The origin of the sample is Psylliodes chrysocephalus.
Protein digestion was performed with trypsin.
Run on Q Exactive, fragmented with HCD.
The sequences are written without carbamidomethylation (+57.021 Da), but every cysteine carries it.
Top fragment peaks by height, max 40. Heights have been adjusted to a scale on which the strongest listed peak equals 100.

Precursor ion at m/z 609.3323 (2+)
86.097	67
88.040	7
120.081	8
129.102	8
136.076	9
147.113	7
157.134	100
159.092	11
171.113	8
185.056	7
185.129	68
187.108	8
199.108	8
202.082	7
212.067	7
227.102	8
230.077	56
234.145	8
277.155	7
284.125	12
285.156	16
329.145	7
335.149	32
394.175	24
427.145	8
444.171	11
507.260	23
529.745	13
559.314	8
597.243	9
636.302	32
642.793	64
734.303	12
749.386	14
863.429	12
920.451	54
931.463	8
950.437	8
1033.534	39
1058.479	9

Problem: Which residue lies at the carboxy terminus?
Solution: Lysine [K].

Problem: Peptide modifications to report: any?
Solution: Nope.

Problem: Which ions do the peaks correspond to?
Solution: 147.113 = y1 +K | 234.145 = y2 +S | 394.175 = y3 +C | 507.260 = y4 +L | 636.302 = y5 +E | 749.386 = y6 +I | 863.429 = y7 +N | 920.451 = y8 +G | 1033.534 = y9 +L | 185.129 = b2 +AI | 129.102 = y1-18 | 157.134 = a2 | 171.113 = int LG | 285.156 = int LGN | 86.097 = Imm-L/I

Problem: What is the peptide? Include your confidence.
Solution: AILGNIELCSK (prob. 0.99)
Apparently also in the isolation window: DNVDVPEGGPIHFDCR [z=3] - 230.077 = b2 | 329.145 = b3 | 335.149 = y2 | 444.171 = b4 | 597.243 = y4 | 734.303 = y5 | 1058.479 = y9